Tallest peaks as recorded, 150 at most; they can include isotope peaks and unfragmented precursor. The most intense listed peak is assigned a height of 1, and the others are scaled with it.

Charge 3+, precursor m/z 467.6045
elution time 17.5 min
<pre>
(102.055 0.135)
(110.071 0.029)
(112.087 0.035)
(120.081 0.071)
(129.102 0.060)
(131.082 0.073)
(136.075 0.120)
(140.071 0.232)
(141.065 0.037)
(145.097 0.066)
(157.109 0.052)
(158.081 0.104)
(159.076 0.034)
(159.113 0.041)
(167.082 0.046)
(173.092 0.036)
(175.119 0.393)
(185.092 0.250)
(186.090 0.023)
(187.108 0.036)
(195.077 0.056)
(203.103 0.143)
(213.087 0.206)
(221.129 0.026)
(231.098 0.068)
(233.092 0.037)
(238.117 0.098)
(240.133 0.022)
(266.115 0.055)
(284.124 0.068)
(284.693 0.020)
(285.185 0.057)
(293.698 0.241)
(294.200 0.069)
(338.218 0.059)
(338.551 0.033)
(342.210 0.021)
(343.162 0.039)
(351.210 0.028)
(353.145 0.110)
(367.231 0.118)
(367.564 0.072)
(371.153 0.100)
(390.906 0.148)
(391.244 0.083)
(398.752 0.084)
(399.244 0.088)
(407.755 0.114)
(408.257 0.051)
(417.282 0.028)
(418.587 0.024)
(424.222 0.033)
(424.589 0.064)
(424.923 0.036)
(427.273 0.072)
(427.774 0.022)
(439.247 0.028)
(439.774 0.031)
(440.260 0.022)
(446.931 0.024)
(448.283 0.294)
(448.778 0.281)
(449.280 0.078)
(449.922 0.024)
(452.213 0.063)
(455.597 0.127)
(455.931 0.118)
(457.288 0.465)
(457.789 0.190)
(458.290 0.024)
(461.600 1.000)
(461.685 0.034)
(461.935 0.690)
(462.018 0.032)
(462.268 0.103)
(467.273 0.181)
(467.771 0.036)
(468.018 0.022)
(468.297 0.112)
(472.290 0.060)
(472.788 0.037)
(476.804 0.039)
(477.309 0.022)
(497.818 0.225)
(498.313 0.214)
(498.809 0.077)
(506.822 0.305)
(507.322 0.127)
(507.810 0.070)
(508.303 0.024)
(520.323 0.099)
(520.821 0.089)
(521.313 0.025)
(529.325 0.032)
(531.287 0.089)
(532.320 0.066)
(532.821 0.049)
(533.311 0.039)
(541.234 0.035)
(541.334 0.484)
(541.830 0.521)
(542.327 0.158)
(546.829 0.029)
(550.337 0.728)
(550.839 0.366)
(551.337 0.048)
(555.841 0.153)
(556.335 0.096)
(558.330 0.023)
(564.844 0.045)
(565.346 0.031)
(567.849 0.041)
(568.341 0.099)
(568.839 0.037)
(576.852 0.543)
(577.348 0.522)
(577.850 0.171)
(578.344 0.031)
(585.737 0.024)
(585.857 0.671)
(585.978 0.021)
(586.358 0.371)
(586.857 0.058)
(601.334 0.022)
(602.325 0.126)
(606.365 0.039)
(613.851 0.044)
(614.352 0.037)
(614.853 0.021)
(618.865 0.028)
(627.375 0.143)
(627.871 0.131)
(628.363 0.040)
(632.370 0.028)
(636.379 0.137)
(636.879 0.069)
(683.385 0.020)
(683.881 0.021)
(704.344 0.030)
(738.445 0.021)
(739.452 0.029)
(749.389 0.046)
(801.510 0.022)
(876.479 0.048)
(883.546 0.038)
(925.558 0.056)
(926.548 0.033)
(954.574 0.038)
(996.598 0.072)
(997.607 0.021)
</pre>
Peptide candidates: {"ETASVVLDRVRR": 0.99}
PTMs: none
Molecular formula: C58H105N21O19
Monoisotopic mass: 1399.7896 Da
Precursor mass error: +1.5 ppm
Cleavages seen: 9 of 11
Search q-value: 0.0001
Protein match: Tryptophan--tRNA ligase (trpS, B2ULC6)
Location: 305-316
Protein's organism: Akkermansia muciniphila
Measured neutral mass: 1399.792 Da
Order taken from the database: R9-R11
Labelled peaks:
175.119,y1
293.698,y4++
351.210,y5++
407.755,y6++
457.288,y7++
506.822,y8++
550.337,y9++
367.231,y9+++
585.857,y10++
390.906,y10+++
636.379,y11++
424.589,y11+++
231.098,b2
613.851,b11++
157.109,y1-H2O
285.185,y4-NH3++
342.210,y5-H2O++
398.752,y6-H2O++
399.244,y6-NH3++
448.283,y7-H2O++
448.778,y7-NH3++
497.818,y8-H2O++
498.313,y8-NH3++
541.334,y9-H2O++
541.830,y9-NH3++
576.852,y10-H2O++
627.375,y11-H2O++
213.087,b2-H2O
284.124,b3-H2O
371.153,b4-H2O
102.055,a1
203.103,a2
461.600,parent-H2O+++
131.082,int(AS-CO)
141.065,int(AS-H2O)
145.097,int(TA-CO)
159.076,int(AS)
159.113,int(SV-CO)
173.092,int(TA)
187.108,int(SV)
112.087,imm R-NH3
294.200,y4++ 13C
367.564,y9+++ 13C
391.244,y10+++ 13C
408.257,y6++ 13C
424.923,y11+++ 13C
449.280,y7-NH3++ 13C
457.789,y7++ 13C
458.290,y7++ 13C2
461.935,parent-H2O+++ 13C
462.268,parent-H2O+++ 13C2
507.322,y8++ 13C
542.327,y9-NH3++ 13C
550.839,y9++ 13C
551.337,y9++ 13C2
577.348,y10-H2O++ 13C
577.850,y10-H2O++ 13C2
586.358,y10++ 13C
586.857,y10++ 13C2
614.352,b11++ 13C
614.853,b11++ 13C2
627.871,y11-H2O++ 13C
636.879,y11++ 13C

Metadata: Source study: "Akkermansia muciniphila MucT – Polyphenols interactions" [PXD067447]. Taxon: Akkermansia muciniphila ATCC BAA-835. Experimental condition: strain: MucT (ATCC BAA-835); material: cells; medium: basal medium; treatment: vehicle control; time: 21 h. Proteolytic enzyme: trypsin. Instrument: Orbitrap Exploris 480; fragmentation: HCD.